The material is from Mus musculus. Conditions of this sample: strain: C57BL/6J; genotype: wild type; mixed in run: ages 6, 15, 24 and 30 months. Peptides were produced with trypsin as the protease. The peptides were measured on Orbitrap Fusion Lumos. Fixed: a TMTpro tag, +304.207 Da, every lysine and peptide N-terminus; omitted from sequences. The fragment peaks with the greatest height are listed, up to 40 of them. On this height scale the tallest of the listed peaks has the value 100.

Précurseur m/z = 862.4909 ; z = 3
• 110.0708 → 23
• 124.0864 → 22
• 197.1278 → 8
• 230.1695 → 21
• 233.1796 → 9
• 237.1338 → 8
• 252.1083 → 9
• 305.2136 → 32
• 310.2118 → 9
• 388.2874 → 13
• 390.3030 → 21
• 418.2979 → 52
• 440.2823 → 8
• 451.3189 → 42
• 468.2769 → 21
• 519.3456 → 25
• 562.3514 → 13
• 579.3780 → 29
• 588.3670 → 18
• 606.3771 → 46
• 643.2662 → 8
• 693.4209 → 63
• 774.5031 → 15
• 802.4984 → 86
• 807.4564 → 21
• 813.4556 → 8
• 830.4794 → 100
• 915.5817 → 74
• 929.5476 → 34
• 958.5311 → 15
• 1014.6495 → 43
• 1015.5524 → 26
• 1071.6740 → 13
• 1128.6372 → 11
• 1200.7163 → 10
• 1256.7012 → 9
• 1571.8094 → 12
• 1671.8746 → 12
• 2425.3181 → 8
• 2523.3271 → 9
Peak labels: y1 at 451.3189, y2 at 579.3780, y3 at 693.4209, y4 at 830.4794, y5 at 929.5476, y8 at 1256.7012, y11 at 1571.8094, b1 at 418.2979, b2 at 519.3456, b3 at 606.3771, b5 at 802.4984, b6 at 915.5817, b7 at 1014.6495, b8 at 1071.6740, b9 at 1200.7163, y2-NH3 at 562.3514, y4-NH3 at 813.4556, b3-H2O at 588.3670, a1 at 390.3030, a5 at 774.5031, internal PV at 197.1278, internal VH at 237.1338, internal HN at 252.1083, internal PVL at 310.2118, H immonium at 110.0708, whole tag at 305.2136
Best candidate: ITSPVLVGEENNVVHNQK
Estimated confidence: 99%
Modified residues: only the fixed ones; Formula: C101[13C]14H191N27[15N]4O35; Theoretical neutral mass: 2584.4470 Da; Precursor error: +1.5 ppm; Bonds covered: 14 of 17; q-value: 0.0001; Species: Mus musculus; Measured neutral mass: 2584.451 Da; Order not fixed by the main ion series: P4-V5, N11-V13